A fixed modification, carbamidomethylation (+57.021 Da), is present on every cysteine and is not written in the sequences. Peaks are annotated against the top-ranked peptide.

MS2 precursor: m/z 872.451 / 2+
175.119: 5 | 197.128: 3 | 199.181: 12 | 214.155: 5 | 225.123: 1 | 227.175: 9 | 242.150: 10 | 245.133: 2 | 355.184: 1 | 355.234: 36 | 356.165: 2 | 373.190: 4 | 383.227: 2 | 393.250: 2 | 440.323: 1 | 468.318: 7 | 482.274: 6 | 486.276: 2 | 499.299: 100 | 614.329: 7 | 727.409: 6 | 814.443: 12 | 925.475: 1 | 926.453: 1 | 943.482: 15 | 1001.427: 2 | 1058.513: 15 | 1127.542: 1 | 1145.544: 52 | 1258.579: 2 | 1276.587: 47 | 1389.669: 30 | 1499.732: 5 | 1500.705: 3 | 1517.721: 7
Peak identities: y1 +R (175.119) | y4 +PNI (499.299) | y5 +D (614.329) | y6 +L (727.409) | y7 +S (814.443) | y8 +E (943.482) | y9 +D (1058.513) | y10 +S (1145.544) | y11 +M (1276.587) | y12 +L (1389.669) | y13 +Q (1517.721) | b2 +LL (227.175) | b3 +Q (355.234) | b4 +L (468.318) | y4-NH3 (482.274) | y8-H2O (925.475) | y8-NH3 (926.453) | y10-H2O (1127.542) | y11-H2O (1258.579) | y13-NH3 (1500.705) | a2 (199.181) | a4 (440.323) | int. LQ-CO (214.155) | int. LQ (242.150) | int. LM (245.133) | int. QLM (373.190) | int. LQLM (486.276)
Best hit: LLQLMSDESLDPNIR
Certainty: 0.99
Other candidates: none
Mods: none | Theoretical neutral mass: 1742.8873 Da | Intensity explained: 95% | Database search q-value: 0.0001 | Neutral mass: 1742.887 Da | Residues the ladder does not order: P12-I14

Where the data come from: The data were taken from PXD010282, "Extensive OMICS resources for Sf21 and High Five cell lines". Species in the dataset: Spodoptera frugiperda and Trichoplusia ni. Sample conditions: strain: High Five; material: cells; extract: tryptic peptides, high pH reversed-phase prefractionated; method: MaxQuant Andromeda peak list, HCD FTMS. Peptides were generated by digestion with trypsin. Fragment peaks have been charge-reduced to 1+ wherever their charge could be determined.